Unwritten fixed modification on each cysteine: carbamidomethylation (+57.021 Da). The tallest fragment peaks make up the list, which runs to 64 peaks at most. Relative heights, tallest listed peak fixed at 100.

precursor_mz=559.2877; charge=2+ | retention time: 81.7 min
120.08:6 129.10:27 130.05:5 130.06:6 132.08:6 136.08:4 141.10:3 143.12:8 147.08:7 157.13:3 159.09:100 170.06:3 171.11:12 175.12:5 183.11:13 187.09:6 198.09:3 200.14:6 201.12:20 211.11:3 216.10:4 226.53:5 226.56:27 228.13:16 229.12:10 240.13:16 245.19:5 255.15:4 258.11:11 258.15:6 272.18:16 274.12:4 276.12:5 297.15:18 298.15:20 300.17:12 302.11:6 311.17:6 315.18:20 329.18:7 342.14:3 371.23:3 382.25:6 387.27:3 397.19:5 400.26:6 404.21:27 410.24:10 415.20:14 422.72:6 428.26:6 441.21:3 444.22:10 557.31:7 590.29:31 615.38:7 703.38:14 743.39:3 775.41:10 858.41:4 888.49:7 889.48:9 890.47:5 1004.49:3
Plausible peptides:
1. LDWLWKEQ (confidence 99%)
Calculated monoisotopic mass: 1116.5604 Da; Error: +0.4 ppm; Cleavages seen: 7 of 7; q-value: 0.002; Source protein: Peptide ABC transporter substrate-binding protein (CBS1_06675, A0ABX5QSF3); Order taken from the database: none
Fragment annotation:
120.08 6 unknown
129.10 27 unknown
130.05 5 y1-NH3
130.06 6 unknown
132.08 6 unknown
136.08 4 unknown
141.10 3 unknown
143.12 8 unknown
147.08 7 y1
157.13 3 unknown
159.09 100 W immonium
170.06 3 unknown
171.11 12 unknown
175.12 5 unknown
183.11 13 unknown
187.09 6 unknown
198.09 3 unknown
200.14 6 unknown
201.12 20 a2
211.11 3 b2-H2O
216.10 4 unknown
226.53 5 unknown
226.56 27 unknown
228.13 16 unknown
229.12 10 b2
240.13 16 unknown
245.19 5 unknown
255.15 4 unknown
258.11 11 y2-H2O
258.15 6 unknown
272.18 16 unknown
274.12 4 unknown
276.12 5 y2
297.15 18 unknown
298.15 20 unknown
300.17 12 unknown
302.11 6 unknown
311.17 6 unknown
315.18 20 unknown
329.18 7 unknown
342.14 3 unknown
371.23 3 unknown
382.25 6 unknown
387.27 3 unknown
397.19 5 b3-H2O
400.26 6 unknown
404.21 27 y3
410.24 10 unknown
415.20 14 b3
422.72 6 unknown
428.26 6 unknown
441.21 3 unknown
444.22 10 internal WKE
557.31 7 internal LWKE
590.29 31 y4
615.38 7 unknown
703.38 14 y5
743.39 3 unknown
775.41 10 unknown
858.41 4 unknown
888.49 7 unknown
889.48 9 unknown
890.47 5 unknown
1004.49 3 y7

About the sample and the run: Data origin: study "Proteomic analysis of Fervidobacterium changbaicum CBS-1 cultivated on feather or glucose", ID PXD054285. The sample comes from Fervidobacterium changbaicum. Proteolytic enzyme: trypsin. What were the spectra measured on? Orbitrap Exploris 480.